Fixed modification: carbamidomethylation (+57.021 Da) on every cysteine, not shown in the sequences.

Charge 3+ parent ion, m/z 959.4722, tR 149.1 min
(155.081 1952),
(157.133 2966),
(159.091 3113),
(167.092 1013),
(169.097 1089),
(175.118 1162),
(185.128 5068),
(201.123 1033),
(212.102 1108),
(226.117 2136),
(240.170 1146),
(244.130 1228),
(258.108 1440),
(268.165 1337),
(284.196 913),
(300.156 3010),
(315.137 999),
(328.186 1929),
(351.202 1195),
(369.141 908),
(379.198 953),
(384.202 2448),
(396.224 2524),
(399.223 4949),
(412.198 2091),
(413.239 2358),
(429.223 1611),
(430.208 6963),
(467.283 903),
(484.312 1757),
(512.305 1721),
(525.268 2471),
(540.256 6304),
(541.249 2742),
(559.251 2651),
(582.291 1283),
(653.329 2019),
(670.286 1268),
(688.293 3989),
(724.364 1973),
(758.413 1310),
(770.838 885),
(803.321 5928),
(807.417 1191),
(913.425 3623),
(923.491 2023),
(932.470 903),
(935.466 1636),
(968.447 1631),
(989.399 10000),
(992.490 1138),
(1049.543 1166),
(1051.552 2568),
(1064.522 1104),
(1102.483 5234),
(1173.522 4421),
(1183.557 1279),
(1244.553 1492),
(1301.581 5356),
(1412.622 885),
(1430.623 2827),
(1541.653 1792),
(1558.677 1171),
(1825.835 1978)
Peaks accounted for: 244.130 y2 +D(-18.01)K; 430.208 y3 +W; 559.251 y4 +E; 688.293 y5 +E; 803.321 y6 +D; 989.399 y7 +W; 1102.483 y8 +L; 1173.522 y9 +A; 1244.553 y10 +A; 1301.581 y11 +G; 1430.623 y12 +E; 1558.677 y13 +Q; 1825.835 y16 +PGI; 913.425 y16 2+; 185.128 b2 +AL; 284.196 b3 +V; 399.223 b4 +D; 512.305 b5 +L; 923.491 b9; 1051.552 b10 +Q; 226.117 y2-H2O; 412.198 y3-H2O; 670.286 y5-H2O; 1412.622 y12-H2O; 1541.653 y13-NH3; 770.838 y13-H2O 2+; 968.447 y17-H2O 2+; 157.133 a2; 484.312 a5; 155.081 internal-PG; 169.097 internal-PA; 258.108 internal-QE; 268.165 internal-PGI; 328.186 internal-LVD; 396.224 internal-QPGI; 525.268 internal-PGIQE; 540.256 internal-PAGWQ; 582.291 internal-PGIQEG; 159.091 imm W
Peptide candidates:
1. ALVDLPAGWQPGIQEGAALWDEEWD(-18.01)K 90%
Modified residues: dehydration on D25
Bond coverage: 18 of 25
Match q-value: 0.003
Observed mass: 2875.395 Da

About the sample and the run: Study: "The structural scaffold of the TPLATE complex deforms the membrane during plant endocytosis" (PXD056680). The sample material stems from Arabidopsis thaliana. The proteins underwent trypsin digestion.